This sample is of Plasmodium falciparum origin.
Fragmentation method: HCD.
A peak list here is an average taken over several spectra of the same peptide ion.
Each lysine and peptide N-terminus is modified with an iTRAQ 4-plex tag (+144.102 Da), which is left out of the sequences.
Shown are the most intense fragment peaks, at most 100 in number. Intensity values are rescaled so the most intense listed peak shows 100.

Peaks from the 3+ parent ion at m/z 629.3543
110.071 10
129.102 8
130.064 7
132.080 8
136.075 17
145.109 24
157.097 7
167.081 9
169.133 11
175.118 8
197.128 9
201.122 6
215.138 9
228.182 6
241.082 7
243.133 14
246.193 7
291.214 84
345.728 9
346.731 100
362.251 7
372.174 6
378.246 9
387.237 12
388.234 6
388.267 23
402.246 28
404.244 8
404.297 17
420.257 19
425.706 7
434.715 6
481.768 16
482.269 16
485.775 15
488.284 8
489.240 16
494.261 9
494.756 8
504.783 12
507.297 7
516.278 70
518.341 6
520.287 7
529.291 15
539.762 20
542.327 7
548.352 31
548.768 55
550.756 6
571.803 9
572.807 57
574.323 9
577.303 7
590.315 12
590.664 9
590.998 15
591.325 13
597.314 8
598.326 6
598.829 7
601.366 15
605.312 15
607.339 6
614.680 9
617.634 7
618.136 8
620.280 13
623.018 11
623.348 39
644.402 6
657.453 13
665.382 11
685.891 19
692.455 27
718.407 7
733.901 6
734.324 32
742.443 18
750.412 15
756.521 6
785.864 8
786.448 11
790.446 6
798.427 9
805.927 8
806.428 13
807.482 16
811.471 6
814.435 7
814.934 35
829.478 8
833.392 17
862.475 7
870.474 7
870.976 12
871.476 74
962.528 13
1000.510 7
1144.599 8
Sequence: LEELISSYDKEK (0.99)
Modified residues: only the fixed ones | Calculated monoisotopic mass: 1885.0410 Da | Stretches of unproven order: none
Annotated peaks: [(136.08, "immonium Y"), (145.11, "whole tag"), (201.12, "internal IS"), (215.14, "internal EL-CO"), (243.13, "internal EL"), (291.21, "y1+"), (346.73, "y3++"), (372.17, "internal EEL"), (387.24, "b2+"), (388.23, "internal DK"), (402.25, "y2-H2O+"), (404.24, "y4++"), (420.26, "y2+"), (485.78, "y5++"), (488.28, "a3+"), (516.28, "b3+"), (520.29, "y6-H2O++"), (529.29, "y6++"), (572.81, "y7++"), (623.35, "precursor-H2O+++"), (685.89, "y9++"), (692.46, "y3+"), (733.90, "b10++"), (742.44, "b5+"), (750.41, "y10++"), (790.45, "y4-NH3+"), (798.43, "b11++"), (805.93, "y11-H2O++"), (806.43, "y11-NH3++"), (807.48, "y4+"), (811.47, "b6-H2O+"), (814.93, "y11++"), (829.48, "b6+"), (1144.60, "y7+")]